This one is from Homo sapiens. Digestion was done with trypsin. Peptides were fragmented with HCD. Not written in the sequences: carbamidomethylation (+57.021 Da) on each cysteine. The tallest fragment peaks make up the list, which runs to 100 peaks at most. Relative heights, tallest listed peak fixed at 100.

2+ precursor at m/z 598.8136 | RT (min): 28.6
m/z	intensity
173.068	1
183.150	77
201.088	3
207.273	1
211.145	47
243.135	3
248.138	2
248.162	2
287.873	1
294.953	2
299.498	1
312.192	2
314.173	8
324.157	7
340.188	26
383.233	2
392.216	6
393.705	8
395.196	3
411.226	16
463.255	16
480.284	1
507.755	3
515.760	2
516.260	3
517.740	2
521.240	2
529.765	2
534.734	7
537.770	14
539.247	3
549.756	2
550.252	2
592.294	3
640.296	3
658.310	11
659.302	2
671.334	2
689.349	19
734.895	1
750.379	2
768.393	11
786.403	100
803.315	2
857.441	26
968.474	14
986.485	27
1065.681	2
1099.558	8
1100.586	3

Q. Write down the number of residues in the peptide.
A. Residues: 12.

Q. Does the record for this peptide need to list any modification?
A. No, nothing to report.

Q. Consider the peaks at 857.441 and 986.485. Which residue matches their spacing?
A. Measured gap 129.044 versus residue mass 129.043: a match to glutamate (E).

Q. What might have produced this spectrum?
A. PLEAPPEAGSTK
P(correct): 99%
Other candidates: none in contention

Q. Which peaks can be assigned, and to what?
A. a2 at 183.150, internal-EA at 201.088, b2 at 211.145, internal-LE at 243.135, y2 at 248.162, a3 at 312.192, internal-LEA at 314.173, internal-PPE at 324.157, b3 at 340.188, a4 at 383.233, y4 at 392.216, y8²⁺ at 393.705, internal-EAPP at 395.196, b4 at 411.226, y5 at 463.255, internal-PPEAGS at 539.247, y6 at 592.294, y7-H2O at 671.334, y7 at 689.349, y8-H2O at 768.393, y8 at 786.403, y9 at 857.441, y10-H2O at 968.474, y10 at 986.485

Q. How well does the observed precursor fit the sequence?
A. Referenced to the computed m/z of 598.8115, the error is +3.5 ppm.

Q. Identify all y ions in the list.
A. y2, y4, y5, y6, y7, y8, y9 and y10.

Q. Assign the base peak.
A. m/z 786.403 is y8: the last 8 residues (PPEAGSTK), charge 1+.

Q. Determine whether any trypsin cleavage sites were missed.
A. No site was missed.